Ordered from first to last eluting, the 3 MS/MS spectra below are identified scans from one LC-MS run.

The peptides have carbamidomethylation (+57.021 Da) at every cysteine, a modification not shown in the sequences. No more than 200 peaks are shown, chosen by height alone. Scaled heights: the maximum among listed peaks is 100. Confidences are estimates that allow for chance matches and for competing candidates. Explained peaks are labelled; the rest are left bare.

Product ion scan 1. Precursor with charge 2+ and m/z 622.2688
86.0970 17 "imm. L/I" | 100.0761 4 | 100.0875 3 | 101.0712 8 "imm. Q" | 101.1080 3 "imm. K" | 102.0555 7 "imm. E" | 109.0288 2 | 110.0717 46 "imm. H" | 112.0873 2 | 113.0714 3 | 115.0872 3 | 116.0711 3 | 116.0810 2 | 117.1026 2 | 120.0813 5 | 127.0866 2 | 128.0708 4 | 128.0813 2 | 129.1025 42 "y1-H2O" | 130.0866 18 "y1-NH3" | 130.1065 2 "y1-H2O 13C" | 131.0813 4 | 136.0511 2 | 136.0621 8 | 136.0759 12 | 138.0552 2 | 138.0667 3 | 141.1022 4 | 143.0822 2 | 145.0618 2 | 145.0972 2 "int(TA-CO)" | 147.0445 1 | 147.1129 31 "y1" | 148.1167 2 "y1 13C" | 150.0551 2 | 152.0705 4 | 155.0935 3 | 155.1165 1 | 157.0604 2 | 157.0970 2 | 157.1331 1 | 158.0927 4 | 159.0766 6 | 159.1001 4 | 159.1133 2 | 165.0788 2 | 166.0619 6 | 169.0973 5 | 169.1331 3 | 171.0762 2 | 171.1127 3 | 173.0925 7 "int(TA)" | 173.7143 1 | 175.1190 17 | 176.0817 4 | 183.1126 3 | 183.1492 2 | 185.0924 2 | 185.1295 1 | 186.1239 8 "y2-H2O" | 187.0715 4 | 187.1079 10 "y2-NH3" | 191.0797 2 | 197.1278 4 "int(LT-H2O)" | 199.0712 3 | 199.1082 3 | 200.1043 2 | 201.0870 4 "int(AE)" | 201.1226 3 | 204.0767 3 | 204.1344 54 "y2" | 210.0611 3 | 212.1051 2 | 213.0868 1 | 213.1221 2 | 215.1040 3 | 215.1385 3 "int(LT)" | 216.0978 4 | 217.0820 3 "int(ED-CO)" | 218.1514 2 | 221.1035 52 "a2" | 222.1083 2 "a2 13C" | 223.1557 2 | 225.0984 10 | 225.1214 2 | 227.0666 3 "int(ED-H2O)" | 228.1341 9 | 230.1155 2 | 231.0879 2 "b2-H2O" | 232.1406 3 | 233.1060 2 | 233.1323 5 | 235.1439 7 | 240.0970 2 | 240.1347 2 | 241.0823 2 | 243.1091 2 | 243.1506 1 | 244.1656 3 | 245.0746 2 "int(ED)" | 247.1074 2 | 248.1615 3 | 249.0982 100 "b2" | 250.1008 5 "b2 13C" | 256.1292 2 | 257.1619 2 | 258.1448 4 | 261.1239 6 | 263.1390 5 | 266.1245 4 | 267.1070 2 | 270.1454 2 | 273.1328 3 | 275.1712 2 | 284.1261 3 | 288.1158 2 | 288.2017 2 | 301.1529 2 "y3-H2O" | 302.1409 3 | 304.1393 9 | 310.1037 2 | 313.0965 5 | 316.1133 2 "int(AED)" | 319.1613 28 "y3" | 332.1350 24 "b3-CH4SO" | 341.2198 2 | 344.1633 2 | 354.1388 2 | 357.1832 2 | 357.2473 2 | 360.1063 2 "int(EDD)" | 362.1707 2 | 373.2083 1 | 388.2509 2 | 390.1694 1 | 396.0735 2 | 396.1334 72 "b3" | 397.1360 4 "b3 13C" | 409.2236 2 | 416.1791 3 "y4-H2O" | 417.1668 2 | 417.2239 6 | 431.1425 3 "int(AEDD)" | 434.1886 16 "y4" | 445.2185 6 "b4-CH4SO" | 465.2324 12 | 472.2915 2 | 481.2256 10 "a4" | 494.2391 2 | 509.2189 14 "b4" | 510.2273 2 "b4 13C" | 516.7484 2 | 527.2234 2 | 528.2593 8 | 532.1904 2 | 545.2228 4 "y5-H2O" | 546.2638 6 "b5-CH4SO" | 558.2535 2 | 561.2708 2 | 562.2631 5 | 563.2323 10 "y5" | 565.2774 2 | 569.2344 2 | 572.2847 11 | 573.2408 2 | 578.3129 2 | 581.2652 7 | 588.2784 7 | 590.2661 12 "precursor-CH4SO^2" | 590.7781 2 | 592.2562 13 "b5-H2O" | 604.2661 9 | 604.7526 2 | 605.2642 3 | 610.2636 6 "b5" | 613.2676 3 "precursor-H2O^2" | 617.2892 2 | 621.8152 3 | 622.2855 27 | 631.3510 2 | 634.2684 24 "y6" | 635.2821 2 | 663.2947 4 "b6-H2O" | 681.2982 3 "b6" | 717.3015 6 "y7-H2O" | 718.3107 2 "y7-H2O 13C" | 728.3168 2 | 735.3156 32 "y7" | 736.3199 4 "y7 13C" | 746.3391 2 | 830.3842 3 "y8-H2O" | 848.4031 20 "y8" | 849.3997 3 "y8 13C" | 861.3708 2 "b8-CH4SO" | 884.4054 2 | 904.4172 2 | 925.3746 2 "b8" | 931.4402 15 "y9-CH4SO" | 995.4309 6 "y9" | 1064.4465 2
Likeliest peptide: [Gln->pyro-Glu]-QHM[Oxidation]LTAEDDGK, confident
Modifications: cyclisation to pyroglutamate on the N-terminus and oxidation on M3
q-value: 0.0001
Neutral mass: 1242.523 Da
Order not shown by the fragments: Q1-H2

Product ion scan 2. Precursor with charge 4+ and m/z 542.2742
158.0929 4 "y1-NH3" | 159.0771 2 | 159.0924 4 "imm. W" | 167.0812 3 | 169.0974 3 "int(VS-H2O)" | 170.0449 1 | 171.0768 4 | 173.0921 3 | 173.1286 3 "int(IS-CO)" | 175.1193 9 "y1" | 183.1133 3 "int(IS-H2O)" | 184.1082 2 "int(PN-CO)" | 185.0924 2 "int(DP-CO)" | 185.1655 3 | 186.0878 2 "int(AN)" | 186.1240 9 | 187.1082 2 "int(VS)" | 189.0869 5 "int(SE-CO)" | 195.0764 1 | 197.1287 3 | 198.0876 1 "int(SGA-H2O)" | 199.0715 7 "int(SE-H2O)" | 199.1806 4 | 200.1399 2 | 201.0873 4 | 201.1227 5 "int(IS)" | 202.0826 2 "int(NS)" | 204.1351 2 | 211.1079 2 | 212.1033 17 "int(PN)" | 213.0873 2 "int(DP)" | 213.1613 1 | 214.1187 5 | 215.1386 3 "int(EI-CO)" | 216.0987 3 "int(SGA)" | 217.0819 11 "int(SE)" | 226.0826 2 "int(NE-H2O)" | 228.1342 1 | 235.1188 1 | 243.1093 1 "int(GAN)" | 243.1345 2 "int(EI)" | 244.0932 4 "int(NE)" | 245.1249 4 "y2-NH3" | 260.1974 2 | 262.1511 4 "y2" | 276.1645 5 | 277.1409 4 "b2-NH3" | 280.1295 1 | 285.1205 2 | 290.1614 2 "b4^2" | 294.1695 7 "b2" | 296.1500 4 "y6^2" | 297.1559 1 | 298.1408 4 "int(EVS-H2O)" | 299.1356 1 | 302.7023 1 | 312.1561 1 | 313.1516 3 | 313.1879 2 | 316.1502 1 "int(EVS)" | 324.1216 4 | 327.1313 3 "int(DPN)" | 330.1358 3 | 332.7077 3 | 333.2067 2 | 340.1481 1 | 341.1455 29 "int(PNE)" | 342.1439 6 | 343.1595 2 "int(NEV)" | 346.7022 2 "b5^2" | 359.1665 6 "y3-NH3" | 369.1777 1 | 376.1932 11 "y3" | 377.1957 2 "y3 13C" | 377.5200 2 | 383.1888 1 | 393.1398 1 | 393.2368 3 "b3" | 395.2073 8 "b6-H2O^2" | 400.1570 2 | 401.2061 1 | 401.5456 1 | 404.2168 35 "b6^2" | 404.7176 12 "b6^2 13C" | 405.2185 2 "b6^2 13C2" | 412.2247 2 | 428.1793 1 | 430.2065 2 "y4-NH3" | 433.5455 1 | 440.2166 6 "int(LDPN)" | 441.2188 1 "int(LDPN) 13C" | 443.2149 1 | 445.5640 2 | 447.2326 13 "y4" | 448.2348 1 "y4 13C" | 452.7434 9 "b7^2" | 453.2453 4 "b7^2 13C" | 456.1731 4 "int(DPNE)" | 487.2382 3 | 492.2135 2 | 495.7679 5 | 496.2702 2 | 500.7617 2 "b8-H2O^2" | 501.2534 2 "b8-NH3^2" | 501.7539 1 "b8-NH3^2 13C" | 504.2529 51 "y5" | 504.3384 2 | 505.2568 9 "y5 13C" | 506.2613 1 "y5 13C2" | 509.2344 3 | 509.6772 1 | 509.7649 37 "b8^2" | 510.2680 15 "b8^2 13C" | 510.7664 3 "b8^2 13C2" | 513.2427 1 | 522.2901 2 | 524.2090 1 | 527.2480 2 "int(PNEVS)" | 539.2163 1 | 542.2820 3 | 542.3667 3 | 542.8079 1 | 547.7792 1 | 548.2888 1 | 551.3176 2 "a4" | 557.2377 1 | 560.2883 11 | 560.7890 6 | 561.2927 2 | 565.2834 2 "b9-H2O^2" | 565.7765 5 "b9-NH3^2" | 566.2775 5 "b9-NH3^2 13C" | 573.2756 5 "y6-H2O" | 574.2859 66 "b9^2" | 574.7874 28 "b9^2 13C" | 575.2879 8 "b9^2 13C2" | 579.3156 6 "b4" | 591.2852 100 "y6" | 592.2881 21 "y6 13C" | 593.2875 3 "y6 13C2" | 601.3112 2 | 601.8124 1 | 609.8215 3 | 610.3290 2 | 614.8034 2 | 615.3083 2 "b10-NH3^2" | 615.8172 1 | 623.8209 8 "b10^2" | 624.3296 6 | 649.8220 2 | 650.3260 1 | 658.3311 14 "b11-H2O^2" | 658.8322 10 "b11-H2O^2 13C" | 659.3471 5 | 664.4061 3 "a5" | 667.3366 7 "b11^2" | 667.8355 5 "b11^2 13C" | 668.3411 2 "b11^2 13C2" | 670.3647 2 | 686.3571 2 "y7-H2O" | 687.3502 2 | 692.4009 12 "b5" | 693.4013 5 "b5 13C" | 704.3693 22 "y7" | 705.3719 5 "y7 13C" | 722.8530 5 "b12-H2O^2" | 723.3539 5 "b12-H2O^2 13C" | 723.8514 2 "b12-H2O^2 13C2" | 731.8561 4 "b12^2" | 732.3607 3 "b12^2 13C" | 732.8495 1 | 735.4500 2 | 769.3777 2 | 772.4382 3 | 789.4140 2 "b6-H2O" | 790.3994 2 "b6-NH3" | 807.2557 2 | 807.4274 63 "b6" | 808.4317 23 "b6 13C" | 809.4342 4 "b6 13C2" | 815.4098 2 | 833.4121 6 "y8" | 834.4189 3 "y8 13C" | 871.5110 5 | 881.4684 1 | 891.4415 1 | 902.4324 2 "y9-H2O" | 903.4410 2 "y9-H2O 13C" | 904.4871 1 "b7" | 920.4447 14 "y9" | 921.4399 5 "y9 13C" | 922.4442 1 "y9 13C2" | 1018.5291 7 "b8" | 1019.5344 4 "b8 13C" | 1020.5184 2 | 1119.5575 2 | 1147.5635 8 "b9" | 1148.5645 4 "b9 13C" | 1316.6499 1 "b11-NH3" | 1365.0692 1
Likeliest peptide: HRVWLDPNEVSEISGANSR, confident
Modifications: none
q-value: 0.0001
Neutral mass: 2165.068 Da
Order not shown by the fragments: H1-R2

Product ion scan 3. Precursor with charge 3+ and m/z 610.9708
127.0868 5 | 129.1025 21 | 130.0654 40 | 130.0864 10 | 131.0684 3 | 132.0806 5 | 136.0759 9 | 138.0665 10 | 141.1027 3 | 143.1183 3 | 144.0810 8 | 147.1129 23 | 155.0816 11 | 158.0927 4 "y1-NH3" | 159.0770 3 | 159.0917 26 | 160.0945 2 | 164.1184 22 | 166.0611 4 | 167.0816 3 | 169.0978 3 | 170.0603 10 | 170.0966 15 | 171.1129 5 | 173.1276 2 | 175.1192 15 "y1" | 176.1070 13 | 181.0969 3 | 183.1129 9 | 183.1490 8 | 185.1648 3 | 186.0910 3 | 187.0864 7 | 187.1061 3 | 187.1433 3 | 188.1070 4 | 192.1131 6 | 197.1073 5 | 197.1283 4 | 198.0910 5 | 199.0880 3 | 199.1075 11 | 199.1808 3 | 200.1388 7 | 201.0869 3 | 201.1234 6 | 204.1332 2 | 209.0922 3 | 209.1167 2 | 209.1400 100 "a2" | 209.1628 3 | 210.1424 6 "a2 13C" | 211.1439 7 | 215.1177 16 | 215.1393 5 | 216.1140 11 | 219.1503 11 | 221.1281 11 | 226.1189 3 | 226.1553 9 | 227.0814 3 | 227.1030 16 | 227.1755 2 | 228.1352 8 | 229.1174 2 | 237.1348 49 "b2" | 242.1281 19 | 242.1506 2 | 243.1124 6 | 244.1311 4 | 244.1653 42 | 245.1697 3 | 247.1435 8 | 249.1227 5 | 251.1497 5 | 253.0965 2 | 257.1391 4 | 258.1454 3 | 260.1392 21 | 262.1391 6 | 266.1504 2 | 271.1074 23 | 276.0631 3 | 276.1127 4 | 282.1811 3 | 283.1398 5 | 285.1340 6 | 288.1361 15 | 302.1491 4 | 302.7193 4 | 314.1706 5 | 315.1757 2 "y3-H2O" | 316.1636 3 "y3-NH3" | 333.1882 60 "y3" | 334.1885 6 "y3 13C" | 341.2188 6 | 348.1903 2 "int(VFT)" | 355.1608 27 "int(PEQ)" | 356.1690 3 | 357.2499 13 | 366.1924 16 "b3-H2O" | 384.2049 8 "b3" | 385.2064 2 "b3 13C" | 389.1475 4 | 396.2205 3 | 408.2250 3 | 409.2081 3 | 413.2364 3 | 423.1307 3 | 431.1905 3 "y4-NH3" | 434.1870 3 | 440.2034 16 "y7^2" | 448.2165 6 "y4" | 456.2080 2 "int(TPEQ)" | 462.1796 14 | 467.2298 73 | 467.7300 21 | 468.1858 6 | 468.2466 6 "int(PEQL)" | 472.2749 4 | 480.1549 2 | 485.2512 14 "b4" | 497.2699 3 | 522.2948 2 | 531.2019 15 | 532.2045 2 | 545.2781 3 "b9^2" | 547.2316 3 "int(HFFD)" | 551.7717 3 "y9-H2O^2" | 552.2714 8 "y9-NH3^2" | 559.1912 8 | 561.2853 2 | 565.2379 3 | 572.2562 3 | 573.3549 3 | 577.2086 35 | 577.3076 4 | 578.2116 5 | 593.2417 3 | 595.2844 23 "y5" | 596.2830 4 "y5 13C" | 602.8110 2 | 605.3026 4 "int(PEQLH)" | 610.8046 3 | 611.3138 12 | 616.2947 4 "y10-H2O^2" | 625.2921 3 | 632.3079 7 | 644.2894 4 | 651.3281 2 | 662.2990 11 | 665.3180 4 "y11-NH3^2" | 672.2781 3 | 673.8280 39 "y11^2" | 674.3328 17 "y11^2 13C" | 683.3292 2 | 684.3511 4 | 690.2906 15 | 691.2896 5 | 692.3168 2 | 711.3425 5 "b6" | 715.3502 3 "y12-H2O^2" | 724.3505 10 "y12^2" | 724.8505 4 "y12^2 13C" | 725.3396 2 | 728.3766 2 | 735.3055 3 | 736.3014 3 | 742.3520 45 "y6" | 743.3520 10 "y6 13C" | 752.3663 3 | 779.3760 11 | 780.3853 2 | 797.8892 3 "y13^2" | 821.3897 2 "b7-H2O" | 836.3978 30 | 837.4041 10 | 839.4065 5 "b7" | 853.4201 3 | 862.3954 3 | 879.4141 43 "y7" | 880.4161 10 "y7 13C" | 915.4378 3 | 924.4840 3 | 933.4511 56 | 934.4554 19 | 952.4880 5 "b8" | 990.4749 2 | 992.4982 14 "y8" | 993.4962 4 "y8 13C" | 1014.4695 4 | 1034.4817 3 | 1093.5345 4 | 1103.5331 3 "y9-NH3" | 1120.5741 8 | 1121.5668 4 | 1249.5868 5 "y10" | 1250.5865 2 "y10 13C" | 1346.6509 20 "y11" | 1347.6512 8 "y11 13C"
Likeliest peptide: HVFTPEQLHFFDGTR, confident
Modifications: none
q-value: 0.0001
Neutral mass: 1829.891 Da
Order not shown by the fragments: H1-V2, G13-T14
Probably mixed in: WTPGFCDLPK (2+), giving 147.11 = y1, 244.17 = y2, 288.14 = b2, 357.25 = y3, 472.27 = y4, 632.31 = y5, 779.38 = y6, 836.40 = y7, 933.45 = y8

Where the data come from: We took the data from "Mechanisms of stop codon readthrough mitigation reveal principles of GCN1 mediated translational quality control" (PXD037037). Organisms in this study: Caenorhabditis elegans and Homo sapiens. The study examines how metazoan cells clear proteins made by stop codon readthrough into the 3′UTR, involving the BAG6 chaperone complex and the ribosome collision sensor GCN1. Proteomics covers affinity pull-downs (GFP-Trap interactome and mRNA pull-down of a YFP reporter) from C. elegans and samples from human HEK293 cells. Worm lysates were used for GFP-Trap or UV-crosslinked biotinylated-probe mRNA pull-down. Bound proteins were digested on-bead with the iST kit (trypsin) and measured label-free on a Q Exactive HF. Proteolytic enzyme: trypsin. Peptides were fragmented with HCD and the spectra were recorded on Q Exactive HF.